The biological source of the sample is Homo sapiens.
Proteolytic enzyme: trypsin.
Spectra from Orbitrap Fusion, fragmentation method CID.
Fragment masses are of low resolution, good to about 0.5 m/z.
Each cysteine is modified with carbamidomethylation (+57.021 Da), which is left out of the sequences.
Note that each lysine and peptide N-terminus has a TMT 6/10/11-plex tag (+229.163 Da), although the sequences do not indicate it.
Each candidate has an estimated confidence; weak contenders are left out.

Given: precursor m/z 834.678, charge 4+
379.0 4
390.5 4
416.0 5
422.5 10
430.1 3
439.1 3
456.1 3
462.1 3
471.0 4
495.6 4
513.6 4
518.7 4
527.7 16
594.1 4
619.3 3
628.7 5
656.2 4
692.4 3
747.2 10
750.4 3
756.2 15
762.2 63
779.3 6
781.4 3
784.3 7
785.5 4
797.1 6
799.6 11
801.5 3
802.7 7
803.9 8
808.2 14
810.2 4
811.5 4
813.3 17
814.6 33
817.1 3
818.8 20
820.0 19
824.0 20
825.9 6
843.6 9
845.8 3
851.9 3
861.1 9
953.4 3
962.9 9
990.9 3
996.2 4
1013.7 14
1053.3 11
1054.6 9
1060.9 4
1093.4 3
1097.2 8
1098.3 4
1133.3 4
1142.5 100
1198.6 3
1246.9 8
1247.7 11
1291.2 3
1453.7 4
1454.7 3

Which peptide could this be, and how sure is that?
EM(ox)LHSPLPCTGGKPSGDTPDVFISYR
Confidence in the match: secure, 99%

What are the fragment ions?
422.5 = b5^2+ | 527.7 = b7^2+ | 747.2 = b17^3+ | 756.2 = b4 | 762.2 = y19^3+ | 784.3 = y6 | 785.5 = y6 isotope | 799.6 = y20^3+ | 813.3 = b19^3+ | 962.9 = y16^2+ | 996.2 = y8 | 1013.7 = y17^2+ | 1053.3 = b7 | 1054.6 = b25^3+ | 1093.4 = y18^2+ | 1142.5 = y19^2+ | 1198.6 = y20^2+ | 1246.9 = y21^2+ | 1453.7 = y13 | 1454.7 = y13 isotope

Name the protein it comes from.
NAD(+) hydrolase SARM1 (SARM1, Q6SZW1), residues 544 to 569.

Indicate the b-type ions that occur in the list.
b4, b5, b7, b17, b19 and b25.

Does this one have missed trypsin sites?
Zero missed sites.